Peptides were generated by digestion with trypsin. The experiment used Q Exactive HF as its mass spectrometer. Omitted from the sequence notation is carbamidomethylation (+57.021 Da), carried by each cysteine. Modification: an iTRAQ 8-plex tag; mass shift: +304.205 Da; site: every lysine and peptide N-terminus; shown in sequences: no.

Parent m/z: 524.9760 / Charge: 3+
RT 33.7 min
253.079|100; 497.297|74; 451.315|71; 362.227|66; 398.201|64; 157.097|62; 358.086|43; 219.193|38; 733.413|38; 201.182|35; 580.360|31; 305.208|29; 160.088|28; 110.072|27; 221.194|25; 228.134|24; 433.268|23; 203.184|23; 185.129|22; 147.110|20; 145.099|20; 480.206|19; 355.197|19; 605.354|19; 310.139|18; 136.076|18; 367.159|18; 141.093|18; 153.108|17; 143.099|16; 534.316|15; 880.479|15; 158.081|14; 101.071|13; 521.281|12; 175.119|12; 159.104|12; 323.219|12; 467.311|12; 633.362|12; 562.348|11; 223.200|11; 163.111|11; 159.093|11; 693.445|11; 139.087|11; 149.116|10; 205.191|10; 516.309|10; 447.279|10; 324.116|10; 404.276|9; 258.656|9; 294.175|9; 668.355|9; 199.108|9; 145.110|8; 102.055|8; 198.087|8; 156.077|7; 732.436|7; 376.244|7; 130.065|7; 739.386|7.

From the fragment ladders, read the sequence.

With m/z 524.9760 and charge 3+, the precursor has a neutral mass of 1571.906 Da.

y-ion series, C-terminus onward, starting at 19.018 (water plus a proton):
y1 451.315: +432.297 = K(+304.21)
y2 580.360: +129.045 = E
y3 693.445: +113.085 = L/I
Gap from the last y ion to MH+: 879.47 = a stretch of undetermined residues

b series (read from the N-terminus; start 1.007, a proton):
b1 433.268: +432.261 = Q with the terminal +304.21
b2 534.316: +101.048 = T
b3 605.354: +71.038 = A
b4 733.413: +128.059 = Q
b5 880.479: +147.066 = F
Gap from the last b ion to MH+ - H2O: 674.42 = a stretch of undetermined residues

Calculated mass 1571.913 Da; matched peptide QTAQFLEK. Telling L from I takes more than these masses.

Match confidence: 0.99
Interpreted peaks: 101.07 immonium Q, 102.06 immonium E, 433.27 b1, 451.32 y1, 516.31 b2-H2O, 534.32 b2, 562.35 y2-H2O, 580.36 y2, 605.35 b3, 693.45 y3, 733.41 b4, 880.48 b5